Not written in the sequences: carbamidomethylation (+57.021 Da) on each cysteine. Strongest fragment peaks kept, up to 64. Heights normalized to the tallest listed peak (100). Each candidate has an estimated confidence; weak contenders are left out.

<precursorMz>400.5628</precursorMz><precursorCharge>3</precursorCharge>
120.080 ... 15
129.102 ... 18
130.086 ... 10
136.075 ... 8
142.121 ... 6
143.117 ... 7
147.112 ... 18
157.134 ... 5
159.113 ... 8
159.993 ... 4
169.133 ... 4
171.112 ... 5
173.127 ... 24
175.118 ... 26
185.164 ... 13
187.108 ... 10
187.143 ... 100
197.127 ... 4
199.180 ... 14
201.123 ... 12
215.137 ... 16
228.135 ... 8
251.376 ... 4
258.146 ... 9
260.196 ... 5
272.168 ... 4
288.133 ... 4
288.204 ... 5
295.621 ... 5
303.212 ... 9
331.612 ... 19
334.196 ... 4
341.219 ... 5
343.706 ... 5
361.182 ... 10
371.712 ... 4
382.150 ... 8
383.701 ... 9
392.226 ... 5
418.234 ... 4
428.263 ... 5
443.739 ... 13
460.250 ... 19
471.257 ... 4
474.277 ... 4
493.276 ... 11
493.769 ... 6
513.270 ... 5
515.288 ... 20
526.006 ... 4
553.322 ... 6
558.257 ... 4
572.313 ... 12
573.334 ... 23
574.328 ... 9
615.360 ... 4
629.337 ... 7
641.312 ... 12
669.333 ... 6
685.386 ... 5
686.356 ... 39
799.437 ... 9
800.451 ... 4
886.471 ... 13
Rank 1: TIVSIGNPDRK (very high)
PTMs: none | Formula: C51H90N16O17 | Precursor mass error: -0.3 ppm | Share of listed intensity explained: 55% | Bond coverage: 9 of 10 | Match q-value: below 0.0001 | From protein: Serine/threonine-protein kinase pak-1 (pak-1, Q17850) | Protein positions: 284-294 | Observed mass: 1198.667 Da | Order not shown by the fragments: T1-I2
Peak identities:
ion	m/z
y1	147.112
y2	303.212
y3	418.234
y4	515.288
y4(2+)	258.146
y5	629.337
y6	686.356
y7	799.437
y8	886.471
y8(2+)	443.739
y9(2+)	493.276
b2	215.137
b7	685.386
y1-18	129.102
y1-17	130.086
y6-17	669.333
b2-18	197.127
a2	187.143
IG-28 internal	143.117
VS-28 internal	159.113
IG internal	171.112
SI-28 internal	173.127
VS internal	187.108
SI internal	201.123

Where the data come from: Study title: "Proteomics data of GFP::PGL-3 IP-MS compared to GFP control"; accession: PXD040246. Sample organism: Caenorhabditis elegans. Sample details: material: embryos; treatment: heat stress (26 °C); extract: GFP-Trap immunoprecipitation. The peptides result from digestion with trypsin. The instrument in this experiment was Orbitrap Exploris 480; ions were fragmented by HCD.